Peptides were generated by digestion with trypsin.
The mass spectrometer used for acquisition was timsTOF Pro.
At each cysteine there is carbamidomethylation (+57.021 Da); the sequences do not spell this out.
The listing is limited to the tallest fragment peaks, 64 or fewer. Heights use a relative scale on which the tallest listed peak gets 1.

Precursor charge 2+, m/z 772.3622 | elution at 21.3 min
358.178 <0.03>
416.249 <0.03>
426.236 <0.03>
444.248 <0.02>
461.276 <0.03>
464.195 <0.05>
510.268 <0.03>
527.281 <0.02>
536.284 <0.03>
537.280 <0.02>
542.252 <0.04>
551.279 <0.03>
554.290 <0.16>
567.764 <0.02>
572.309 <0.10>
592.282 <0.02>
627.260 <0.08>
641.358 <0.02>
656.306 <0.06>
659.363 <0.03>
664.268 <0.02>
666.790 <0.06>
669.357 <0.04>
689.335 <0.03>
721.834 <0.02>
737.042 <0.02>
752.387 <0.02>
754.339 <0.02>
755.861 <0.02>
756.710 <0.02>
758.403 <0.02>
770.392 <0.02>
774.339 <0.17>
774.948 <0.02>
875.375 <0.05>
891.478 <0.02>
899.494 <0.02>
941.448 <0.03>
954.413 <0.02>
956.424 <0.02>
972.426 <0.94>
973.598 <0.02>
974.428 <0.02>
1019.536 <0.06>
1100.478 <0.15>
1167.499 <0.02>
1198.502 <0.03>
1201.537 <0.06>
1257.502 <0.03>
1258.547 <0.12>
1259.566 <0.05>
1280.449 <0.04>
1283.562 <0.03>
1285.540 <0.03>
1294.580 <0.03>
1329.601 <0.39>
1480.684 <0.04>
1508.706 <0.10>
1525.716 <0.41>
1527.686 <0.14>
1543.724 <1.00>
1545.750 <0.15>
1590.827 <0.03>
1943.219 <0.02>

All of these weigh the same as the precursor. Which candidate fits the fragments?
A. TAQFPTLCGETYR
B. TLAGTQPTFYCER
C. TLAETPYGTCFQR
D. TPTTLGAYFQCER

Choose B, TLAGTQPTFYCER. b and y ions that find a matching peak: 1 for A, 14 for B, 3 for C and 2 for D.

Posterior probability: 99%
Peaks accounted for:
a5	416.249
b5-H2O	426.236
b5	444.248
y3	464.195
b6-H2O	554.290
b6	572.309
y4	627.260
y11-H2O++	656.306
b7	669.357
y12++	721.834
b8-H2O	752.387
b8	770.392
y5	774.339
y6	875.375
y7-H2O	954.413
y7	972.426
y8	1100.478
y9	1201.537
y10	1258.547
y11	1329.601
parent	1543.724